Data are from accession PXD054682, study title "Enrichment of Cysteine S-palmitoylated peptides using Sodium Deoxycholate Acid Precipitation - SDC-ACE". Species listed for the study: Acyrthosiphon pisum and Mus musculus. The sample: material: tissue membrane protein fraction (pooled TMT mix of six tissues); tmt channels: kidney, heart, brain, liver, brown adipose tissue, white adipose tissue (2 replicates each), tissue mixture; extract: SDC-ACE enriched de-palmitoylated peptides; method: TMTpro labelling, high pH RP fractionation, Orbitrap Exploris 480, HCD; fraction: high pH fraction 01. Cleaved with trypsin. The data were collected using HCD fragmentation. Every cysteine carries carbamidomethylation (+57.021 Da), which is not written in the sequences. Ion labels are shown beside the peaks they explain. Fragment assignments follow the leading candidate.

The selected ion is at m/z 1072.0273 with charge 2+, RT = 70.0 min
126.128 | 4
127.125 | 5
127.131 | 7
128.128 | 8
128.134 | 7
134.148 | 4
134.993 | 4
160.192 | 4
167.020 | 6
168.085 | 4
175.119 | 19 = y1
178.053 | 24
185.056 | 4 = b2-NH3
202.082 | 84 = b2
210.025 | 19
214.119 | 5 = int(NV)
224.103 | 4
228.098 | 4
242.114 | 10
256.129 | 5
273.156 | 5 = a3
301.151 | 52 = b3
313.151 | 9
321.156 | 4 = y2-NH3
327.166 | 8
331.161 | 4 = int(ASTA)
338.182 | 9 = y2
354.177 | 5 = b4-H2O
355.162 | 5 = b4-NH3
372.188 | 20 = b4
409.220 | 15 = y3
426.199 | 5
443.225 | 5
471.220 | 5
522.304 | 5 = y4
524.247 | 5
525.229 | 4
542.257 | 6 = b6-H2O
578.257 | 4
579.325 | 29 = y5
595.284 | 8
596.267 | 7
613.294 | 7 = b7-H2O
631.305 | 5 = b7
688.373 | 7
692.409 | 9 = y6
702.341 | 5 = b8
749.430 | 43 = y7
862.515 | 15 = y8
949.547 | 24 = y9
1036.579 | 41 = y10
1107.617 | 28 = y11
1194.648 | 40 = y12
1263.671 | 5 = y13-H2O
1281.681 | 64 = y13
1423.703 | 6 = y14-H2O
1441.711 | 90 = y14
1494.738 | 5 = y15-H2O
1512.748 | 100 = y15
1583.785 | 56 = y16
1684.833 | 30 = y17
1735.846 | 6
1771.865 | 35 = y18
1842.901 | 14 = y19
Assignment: SNVASTAACSSASSLGLGLAYR
Assignment confidence: 99%
Other possibilities: none close
Modified residues: only the fixed ones
Molecular formula: C88H147N27O33S
Monoisotopic mass: 2142.0375 Da
Mass error: +1.2 ppm
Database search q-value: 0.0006
Measured neutral mass: 2142.040 Da